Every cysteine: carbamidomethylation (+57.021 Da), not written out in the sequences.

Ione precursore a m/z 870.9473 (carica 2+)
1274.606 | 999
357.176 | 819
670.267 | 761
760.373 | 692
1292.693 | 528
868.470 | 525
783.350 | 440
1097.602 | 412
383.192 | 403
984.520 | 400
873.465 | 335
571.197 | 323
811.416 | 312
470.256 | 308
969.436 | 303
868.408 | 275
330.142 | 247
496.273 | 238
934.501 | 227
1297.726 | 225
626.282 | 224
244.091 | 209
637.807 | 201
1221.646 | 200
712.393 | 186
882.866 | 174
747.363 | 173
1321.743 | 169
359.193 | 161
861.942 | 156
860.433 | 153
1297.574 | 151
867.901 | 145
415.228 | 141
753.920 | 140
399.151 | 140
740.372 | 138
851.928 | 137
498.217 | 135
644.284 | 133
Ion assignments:
  984.52 y9
  1097.60 y10 +I
  1297.73 y12 +SI
  644.28 b6
  626.28 b6-H2O
  861.94 parent-H2O^2
Putative IDs:
1. EDAQSIINSASSLLHR: tentative, 60%

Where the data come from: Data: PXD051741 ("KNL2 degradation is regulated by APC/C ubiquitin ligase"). The specimen is from Arabidopsis thaliana. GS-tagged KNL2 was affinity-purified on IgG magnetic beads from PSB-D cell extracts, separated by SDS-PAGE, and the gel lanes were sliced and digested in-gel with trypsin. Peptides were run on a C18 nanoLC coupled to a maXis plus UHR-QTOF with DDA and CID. Recorded for this sample: extract: IgG bead affinity purification, in-gel tryptic digest. The digesting enzyme was trypsin. Run on maXis.